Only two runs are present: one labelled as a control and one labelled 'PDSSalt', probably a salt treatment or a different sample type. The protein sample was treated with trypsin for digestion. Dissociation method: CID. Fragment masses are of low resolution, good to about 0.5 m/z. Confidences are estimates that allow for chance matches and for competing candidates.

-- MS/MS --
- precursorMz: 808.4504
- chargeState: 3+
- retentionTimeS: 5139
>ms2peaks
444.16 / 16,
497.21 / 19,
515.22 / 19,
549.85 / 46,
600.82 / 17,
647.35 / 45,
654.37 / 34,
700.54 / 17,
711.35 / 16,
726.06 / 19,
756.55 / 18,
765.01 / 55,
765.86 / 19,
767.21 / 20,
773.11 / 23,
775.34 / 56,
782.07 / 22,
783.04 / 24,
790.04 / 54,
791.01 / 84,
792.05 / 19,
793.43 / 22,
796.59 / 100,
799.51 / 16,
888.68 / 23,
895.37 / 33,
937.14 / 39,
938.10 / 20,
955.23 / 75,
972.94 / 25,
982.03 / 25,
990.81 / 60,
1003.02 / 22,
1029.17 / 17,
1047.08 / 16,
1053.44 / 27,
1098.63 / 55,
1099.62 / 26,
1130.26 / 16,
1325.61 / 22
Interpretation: GDGTLAPVAIELSTPLLQGGLTTAK
Estimated confidence: confident, 99%
Mods: none; Matched intensity: 59%; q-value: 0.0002; Order not shown by the fragments: G1-T4, P7-V8, A9-I10, L12-S13, P15-L17, G19-L21, T23-K25
Peak assignments: 444.16 -> b5, 497.21 -> b6-H2O, 515.22 -> b6, 549.85 -> y11^2+, 600.82 -> y12^2+, 647.35 -> y7, 654.37 -> b14-H2O^2+, 700.54 -> y14^2+, 711.35 -> b8, 765.01 -> y15^2+, 775.34 -> y8, 895.37 -> b10, 937.14 -> b20-H2O^2+, 955.23 -> y19^2+, 982.03 -> y20-NH3^2+ or y20-H2O^2+, 990.81 -> y20^2+, 1003.02 -> b21^2+, 1047.08 -> y21^2+, 1053.44 -> b22^2+, 1098.63 -> y11, 1099.62 -> y11 isotope, 1130.26 -> b24-H2O^2+, 1325.61 -> b14